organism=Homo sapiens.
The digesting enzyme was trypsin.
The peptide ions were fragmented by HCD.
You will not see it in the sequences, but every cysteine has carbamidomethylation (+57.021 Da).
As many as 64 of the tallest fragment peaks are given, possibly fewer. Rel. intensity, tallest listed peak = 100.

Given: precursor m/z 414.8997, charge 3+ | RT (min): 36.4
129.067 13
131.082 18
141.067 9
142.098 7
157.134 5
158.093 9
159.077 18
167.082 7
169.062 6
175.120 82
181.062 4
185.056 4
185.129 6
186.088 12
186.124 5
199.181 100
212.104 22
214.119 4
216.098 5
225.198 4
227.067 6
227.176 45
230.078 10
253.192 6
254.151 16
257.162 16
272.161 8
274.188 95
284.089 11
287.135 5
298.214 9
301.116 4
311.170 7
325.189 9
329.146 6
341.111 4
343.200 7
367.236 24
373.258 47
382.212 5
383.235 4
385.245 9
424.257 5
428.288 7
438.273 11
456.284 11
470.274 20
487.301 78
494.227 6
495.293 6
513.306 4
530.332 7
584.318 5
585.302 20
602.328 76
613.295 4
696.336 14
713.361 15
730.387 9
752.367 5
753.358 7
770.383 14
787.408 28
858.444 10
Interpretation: LLASAGQDNVVR
Estimated probability: 99%
Molecular formula: C52H91N17O18
Theoretical neutral mass: 1241.6728 Da
Precursor mass error: +3.6 ppm
Backbone bonds with an ion: 10 of 11
From protein: WD repeat-containing protein 44 (WDR44, Q5JSH3)
Protein positions: 525-536
Observed mass: 1241.677 Da
Order taken from the database: none
Peak assignments:
mz,ion
175.120,y1
274.188,y2
373.258,y3
487.301,y4
602.328,y5
730.387,y6
787.408,y7
858.444,y8
227.176,b2
298.214,b3
385.245,b4
456.284,b5
513.306,b6
158.093,y1-17
257.162,y2-17
470.274,y4-17
584.318,y5-18
585.302,y5-17
713.361,y6-17
770.383,y7-17
367.236,b4-18
438.273,b5-18
495.293,b6-18
199.181,a2
428.288,a5
129.067,int. AG
131.082,int. AS-28
141.067,int. AS-18
157.134,int. LA-28
159.077,int. AS
185.129,int. LA
186.088,int. GQ
186.124,int. NV-28
214.119,int. NV
216.098,int. SAG
230.078,int. DN
254.151,int. LAS-18
272.161,int. LAS
287.135,int. ASAG
301.116,int. GQD
329.146,int. DNV
343.200,int. LASA